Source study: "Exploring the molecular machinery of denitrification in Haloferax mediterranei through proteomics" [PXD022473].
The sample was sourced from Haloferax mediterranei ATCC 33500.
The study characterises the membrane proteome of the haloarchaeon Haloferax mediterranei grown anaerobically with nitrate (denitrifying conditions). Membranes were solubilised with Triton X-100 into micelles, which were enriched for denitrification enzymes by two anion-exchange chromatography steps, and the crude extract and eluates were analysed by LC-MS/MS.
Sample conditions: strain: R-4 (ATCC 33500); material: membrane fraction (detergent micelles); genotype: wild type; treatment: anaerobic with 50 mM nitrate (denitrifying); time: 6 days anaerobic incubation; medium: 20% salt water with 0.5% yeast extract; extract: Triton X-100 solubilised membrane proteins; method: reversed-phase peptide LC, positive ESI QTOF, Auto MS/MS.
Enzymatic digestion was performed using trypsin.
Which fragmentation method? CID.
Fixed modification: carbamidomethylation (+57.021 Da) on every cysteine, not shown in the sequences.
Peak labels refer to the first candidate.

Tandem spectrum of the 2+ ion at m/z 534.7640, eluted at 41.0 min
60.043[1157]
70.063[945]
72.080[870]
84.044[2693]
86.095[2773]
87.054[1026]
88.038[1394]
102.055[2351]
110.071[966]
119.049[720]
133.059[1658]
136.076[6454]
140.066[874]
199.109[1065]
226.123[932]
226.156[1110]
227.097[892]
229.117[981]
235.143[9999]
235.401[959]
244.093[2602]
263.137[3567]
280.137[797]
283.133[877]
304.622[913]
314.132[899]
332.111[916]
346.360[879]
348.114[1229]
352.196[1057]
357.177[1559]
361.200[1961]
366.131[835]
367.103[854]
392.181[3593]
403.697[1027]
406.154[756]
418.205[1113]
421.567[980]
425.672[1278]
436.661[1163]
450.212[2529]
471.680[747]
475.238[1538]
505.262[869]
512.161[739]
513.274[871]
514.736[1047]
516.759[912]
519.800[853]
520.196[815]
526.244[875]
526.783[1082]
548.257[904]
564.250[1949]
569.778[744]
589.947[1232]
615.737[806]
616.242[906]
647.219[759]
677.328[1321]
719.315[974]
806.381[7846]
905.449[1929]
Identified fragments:
y4: 450.212
y5: 564.250
y6: 677.328
y7: 806.381
y7(2+): 403.697
y8: 905.449
b2: 263.137
b3: 392.181
b4: 505.262
a2: 235.143
prec-17(2+): 526.244
internal VE: 229.117
internal EIN: 357.177
imm. V: 72.080
imm. E-18: 84.044
imm. L/I: 86.095
imm. N: 87.054
imm. E: 102.055
imm. Y: 136.076
Candidate sequences:
1. YVEINMGSR | 0.99
PTMs: none
Monoisotopic mass: 1067.5070 Da
Mass error: +6.0 ppm
Matched intensity: 54%
Protein's organism: Haloferax mediterranei
Precursor neutral mass: 1067.513 Da
Stretches of unproven order: M6-R9